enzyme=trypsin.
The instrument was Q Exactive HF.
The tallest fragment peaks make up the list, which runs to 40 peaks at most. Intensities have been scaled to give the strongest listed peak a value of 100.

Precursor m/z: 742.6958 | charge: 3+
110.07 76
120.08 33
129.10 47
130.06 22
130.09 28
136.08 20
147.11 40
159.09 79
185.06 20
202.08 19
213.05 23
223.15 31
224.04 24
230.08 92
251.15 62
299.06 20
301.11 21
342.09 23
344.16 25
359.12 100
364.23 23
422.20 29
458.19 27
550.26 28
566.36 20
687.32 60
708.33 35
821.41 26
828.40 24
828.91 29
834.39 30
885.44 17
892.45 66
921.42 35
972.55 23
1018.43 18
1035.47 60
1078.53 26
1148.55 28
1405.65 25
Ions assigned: [(147.11, "y1 +K"), (422.20, "y4 +SGM"), (550.26, "y5 +Q"), (687.32, "y6 +H"), (344.16, "y6++"), (834.39, "y7 +F"), (921.42, "y8 +S"), (1035.47, "y9 +N"), (1148.55, "y10 +L"), (1405.65, "y12 +AW"), (828.40, "y14++ +HL"), (230.08, "b2 +DN"), (359.12, "b3 +E"), (458.19, "b4 +V"), (708.33, "b6 +LH"), (821.41, "b7 +L"), (892.45, "b8 +A"), (1078.53, "b9 +W"), (129.10, "y1-H2O"), (130.09, "y1-NH3"), (1018.43, "y9-NH3"), (213.05, "b2-NH3"), (342.09, "b3-NH3"), (202.08, "a2"), (223.15, "internal LH-CO"), (251.15, "internal LH"), (364.23, "internal LHL"), (110.07, "imm. H"), (120.08, "imm. F"), (159.09, "imm. W"), (828.91, "y14++ isotope")]
Top hit: DNEVLHLAWLNSFHQSGMK
Certainty: 0.99
Formula: C99H148N28O29S; Precursor error: -1.4 ppm; Bond coverage: 15 of 18; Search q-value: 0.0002; Neutral mass: 2225.066 Da